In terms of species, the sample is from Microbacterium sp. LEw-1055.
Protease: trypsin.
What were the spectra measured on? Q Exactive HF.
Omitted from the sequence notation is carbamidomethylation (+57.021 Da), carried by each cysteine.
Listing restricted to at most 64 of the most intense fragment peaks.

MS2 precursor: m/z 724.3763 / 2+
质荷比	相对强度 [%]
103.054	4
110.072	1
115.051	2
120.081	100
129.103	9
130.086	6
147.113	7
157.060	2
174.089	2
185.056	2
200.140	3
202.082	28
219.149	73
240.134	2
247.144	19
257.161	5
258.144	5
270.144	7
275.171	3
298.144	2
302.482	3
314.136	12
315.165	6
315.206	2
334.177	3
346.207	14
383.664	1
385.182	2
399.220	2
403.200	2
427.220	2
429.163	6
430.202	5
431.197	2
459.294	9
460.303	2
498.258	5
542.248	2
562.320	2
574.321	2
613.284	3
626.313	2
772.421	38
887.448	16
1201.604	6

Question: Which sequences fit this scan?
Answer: FVSNIDPTDIAQK 99%

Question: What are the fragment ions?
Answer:
- 120.081: imm(F)
- 219.149: a2
- 772.421: y7
- 202.082: int(SN)
- 247.144: b2
- 887.448: y8
- 346.207: y3
- 314.136: int(DPT)
- 459.294: y4
- 129.103: y1-H2O
- 147.113: y1
- 1201.604: y11
- 429.163: int(DPTD)
- 315.165: int(SNI)
- 130.086: y1-NH3
- 258.144: y2-NH3
- 257.161: y2-H2O
- 498.258: int(PTDIA)
- 275.171: y2
- 334.177: b3
- 427.220: int(IDPT)
- 626.313: int(PTDIAQ)
- 431.197: b4-NH3
- 574.321: y5
- 174.089: int(SN-CO)